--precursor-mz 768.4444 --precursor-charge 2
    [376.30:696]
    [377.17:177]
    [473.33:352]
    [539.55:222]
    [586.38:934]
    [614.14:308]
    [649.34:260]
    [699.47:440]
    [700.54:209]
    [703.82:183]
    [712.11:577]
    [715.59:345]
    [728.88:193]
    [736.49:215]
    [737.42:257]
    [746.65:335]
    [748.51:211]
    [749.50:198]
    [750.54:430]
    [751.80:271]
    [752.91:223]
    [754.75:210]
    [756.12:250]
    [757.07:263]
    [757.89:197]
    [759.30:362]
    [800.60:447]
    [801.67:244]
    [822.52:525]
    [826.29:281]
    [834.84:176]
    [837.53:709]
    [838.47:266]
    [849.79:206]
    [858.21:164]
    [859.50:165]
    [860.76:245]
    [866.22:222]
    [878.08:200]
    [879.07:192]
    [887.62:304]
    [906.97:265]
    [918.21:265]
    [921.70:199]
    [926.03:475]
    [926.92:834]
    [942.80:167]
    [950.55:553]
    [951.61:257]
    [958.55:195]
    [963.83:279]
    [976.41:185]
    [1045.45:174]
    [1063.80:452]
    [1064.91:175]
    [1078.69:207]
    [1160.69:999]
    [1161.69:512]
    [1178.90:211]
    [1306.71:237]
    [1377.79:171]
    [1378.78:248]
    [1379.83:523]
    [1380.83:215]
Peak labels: 376.30 (y(1)+ +K[TMT6plex]), 649.34 (y(4)+ +GTD), 736.49 (y(5)+ +S), 837.53 (y(6)+ +T), 950.55 (y(7)+ +L), 1063.80 (y(8)+ +L), 473.33 (b(2)+ +[TMT6plex]-GW), 586.38 (b(3)+ +L), 699.47 (b(4)+ +L), 800.60 (b(5)+ +T), 887.62 (b(6)+ +S), 1160.69 (b(9)+ +GTD), 759.30 (parent-H2O++), 377.17 (y(1)+ isotope), 700.54 (b(4)+ isotope), 801.67 (b(5)+ isotope), 838.47 (y(6)+ isotope), 951.61 (y(7)+ isotope), 1064.91 (y(8)+ isotope), 1161.69 (b(9)+ isotope)
Proposed peptide: [TMT6plex]-GWLLTSGTDK[TMT6plex]
ID confidence: confident
Elemental formula: C64[13C]8H116N14[15N]2O20
Error: -1.2 ppm
Matched intensity: 42%
Protein match: WD repeat and FYVE domain-containing protein 2 (WDFY2, Q96P53)
Organism: Homo sapiens
Observed mass: 1534.874 Da

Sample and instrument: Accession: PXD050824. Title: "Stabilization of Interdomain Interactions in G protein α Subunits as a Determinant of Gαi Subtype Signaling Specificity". Species of origin: Homo sapiens. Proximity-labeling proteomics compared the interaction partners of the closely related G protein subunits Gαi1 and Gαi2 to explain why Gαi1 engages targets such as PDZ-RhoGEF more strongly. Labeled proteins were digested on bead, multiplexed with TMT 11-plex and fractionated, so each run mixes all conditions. The digesting enzyme was trypsin. Precursors were fragmented using CID; instrument: Orbitrap Fusion. Fragment masses are of low resolution, good to about 0.5 m/z.